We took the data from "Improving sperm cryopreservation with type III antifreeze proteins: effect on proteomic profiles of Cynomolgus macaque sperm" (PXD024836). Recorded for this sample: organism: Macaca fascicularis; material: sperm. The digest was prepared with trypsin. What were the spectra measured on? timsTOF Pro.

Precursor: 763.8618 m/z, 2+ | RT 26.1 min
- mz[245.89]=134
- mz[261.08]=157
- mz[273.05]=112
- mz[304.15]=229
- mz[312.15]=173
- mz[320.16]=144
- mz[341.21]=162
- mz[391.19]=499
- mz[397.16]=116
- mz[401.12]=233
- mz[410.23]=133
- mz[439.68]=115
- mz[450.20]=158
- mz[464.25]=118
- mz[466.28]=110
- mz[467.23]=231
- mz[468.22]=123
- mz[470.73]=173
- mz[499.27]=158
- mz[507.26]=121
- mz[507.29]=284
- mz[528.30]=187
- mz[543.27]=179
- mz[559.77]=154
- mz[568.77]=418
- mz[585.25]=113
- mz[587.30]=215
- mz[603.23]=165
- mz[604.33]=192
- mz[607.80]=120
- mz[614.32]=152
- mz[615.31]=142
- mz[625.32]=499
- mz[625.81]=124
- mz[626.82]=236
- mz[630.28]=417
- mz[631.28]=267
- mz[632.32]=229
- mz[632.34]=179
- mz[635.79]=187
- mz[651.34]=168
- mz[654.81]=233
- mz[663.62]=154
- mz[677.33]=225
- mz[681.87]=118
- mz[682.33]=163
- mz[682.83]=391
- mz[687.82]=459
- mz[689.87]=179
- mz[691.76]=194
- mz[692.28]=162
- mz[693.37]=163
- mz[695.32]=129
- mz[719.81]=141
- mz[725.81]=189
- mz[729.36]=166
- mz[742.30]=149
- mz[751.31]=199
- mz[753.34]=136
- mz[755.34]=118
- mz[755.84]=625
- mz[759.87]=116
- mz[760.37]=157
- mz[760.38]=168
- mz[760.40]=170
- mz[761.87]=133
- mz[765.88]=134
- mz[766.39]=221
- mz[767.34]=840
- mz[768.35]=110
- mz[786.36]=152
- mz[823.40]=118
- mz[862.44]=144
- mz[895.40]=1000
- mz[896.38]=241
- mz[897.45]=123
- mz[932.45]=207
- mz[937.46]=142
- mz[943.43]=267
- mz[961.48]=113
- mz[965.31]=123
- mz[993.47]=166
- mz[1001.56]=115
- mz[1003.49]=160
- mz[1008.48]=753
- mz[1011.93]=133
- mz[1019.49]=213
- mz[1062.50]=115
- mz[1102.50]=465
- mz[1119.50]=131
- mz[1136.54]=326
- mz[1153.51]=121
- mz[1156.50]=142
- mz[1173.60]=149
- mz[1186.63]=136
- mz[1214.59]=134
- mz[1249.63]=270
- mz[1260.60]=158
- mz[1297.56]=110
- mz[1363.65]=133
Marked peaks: y2 (304.15), y3 (467.23), y4 (630.28), y5 (767.34), y6 (895.40), y7 (1008.48), y8 (1136.54), y8++ (568.77), y9 (1249.63), y9++ (625.32), y10 (1363.65), y10++ (682.33), b3 (391.19), b5 (632.34), b6 (760.40), b7 (897.45), y3-NH3 (450.20), y6-NH3++ (439.68), y8-NH3 (1119.50), y8-H2O++ (559.77), b2-NH3 (261.08), b5-H2O (614.32), b5-NH3 (615.31), parent-NH3++ (755.34), internal QLQH (507.26)
Likeliest peptide: YNLQLQHYYER
Confidence: 99%
Alternatives: none
Modifications: none; Explained intensity: 36%; Bonds covered: 9 of 10; Precursor neutral mass: 1525.709 Da; Order not shown by the fragments: E10-R11